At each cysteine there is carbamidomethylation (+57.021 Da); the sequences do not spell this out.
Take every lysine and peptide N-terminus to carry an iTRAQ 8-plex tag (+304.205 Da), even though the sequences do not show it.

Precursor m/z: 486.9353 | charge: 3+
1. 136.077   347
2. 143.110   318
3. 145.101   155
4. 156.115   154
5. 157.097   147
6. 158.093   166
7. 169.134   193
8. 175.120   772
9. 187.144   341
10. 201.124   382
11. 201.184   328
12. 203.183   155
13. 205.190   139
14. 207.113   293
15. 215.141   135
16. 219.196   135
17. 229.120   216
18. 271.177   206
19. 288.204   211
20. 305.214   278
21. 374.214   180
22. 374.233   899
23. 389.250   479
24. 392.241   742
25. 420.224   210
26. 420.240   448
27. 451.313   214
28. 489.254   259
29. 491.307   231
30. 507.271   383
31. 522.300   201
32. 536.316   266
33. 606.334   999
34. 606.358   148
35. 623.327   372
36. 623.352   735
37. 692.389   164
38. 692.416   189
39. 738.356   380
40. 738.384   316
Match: DSPYGLSFIR
Confidence in the match: fairly confident
Formula: C60[13C]7H103N16[15N]O19; Precursor mass error: +1.3 ppm; Bond coverage: 6 of 9; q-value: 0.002; Protein match: BRCT domain-containing protein (XRCC1, A0ABI7Z129)
Fragment assignments:
| m/z | ion |
|---|---|
| 175.120 | y1 |
| 288.204 | y2 |
| 522.300 | y4 |
| 692.416 | y6 |
| 420.240 | b1 |
| 507.271 | b2 |
| 158.093 | y1-NH3 |
| 271.177 | y2-NH3 |
| 489.254 | b2-H2O |
| 392.241 | a1 |
| 136.077 | immonium Y |
| 305.214 | whole tag |

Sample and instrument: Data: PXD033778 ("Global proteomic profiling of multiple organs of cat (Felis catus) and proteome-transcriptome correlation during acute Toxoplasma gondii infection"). Biological source: Felis catus. The sample: time: 7 days post-infection. Proteins were subjected to digestion with trypsin. Instrument: TripleTOF 5600.